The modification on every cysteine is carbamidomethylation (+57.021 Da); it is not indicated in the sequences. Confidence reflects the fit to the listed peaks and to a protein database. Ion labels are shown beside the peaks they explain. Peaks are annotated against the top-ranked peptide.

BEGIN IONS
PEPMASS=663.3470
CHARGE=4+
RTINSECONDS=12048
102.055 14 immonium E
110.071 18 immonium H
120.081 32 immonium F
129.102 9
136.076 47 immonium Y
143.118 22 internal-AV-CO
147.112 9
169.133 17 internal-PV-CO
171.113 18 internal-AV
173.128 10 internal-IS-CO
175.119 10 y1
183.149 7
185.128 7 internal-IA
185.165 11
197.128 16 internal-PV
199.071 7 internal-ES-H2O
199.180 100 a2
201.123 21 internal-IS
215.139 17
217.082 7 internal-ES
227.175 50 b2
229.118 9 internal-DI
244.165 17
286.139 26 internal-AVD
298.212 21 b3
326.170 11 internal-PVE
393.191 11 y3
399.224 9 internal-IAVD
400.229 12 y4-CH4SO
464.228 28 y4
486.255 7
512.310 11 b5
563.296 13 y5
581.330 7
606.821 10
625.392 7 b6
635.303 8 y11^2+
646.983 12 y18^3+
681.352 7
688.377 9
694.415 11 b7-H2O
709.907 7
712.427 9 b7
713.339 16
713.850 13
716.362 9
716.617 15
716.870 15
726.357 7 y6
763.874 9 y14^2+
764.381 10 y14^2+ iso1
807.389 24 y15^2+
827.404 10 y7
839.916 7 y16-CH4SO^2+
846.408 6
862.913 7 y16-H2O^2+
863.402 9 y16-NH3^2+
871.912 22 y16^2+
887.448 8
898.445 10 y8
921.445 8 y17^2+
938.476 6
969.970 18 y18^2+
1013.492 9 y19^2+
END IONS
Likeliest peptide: LIAVDISPVESTGVSHFATYVAAM[Oxidation]R - firm, 99%
Chemical formula: C118H188N30O37S; Explained intensity: 78%; Protein match: sn-1-specific diacylglycerol lipase ABHD11 (ABHD11, Q8NFV4); Protein positions: 152-176; Taxon: Homo sapiens

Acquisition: Biological source: Homo sapiens. FFPE tissue protein extraction, Super-SILAC spike-in standard, FASP digestion, SAX fractionation into 6 fractions, LC-MS/MS on Q Exactive. Recorded for this sample: material: prostate tissue (FFPE); method: Super-SILAC spike-in, Q Exactive; extract: whole cell protein extract, FASP, SAX fractionated. The peptides result from digestion with trypsin. Precursors were fragmented using HCD.